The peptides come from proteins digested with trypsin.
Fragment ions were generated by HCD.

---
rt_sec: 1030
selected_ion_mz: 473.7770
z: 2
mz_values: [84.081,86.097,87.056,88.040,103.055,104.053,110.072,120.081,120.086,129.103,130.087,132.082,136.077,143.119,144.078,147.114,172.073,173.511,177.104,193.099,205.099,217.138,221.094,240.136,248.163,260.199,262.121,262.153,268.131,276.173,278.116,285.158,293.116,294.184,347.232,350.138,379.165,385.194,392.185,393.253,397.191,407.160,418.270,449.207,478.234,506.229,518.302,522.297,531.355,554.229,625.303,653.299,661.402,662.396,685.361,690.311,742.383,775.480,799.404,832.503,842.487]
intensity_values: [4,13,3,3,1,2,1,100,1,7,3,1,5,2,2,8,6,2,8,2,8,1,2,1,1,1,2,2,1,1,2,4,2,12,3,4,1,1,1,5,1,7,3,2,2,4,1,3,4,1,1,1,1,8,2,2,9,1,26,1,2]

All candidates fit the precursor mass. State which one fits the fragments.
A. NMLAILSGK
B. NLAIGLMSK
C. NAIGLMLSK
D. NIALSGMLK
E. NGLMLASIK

Answer: E
The number of matched b and y ions is 2 for A, 2 for B, 3 for C, 3 for D and 10 for E.

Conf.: 0.99
Peak labels: imm. L/I at 86.097, y6 at 662.396, y1 at 147.114, y1-H2O at 129.103, b2 at 172.073, y5 at 531.355, imm. K-NH3 at 84.081, b3 at 285.158, y1-NH3 at 130.087, a1 at 87.056, y4 at 418.270, y3 at 347.232, imm. M at 104.053, a2 at 144.078, y8 at 832.503, y2 at 260.199, y7 at 775.480, b3-NH3 at 268.131
Probably mixed in: FGGYEVFK, 2+, precursor 473.74. Ions: b2 at 205.099, b3 at 262.121, y2 at 294.184, y3 at 393.253, y4 at 522.297, b5 at 554.229, b6 at 653.299, y5 at 685.361, y6 at 742.383, y7 at 799.404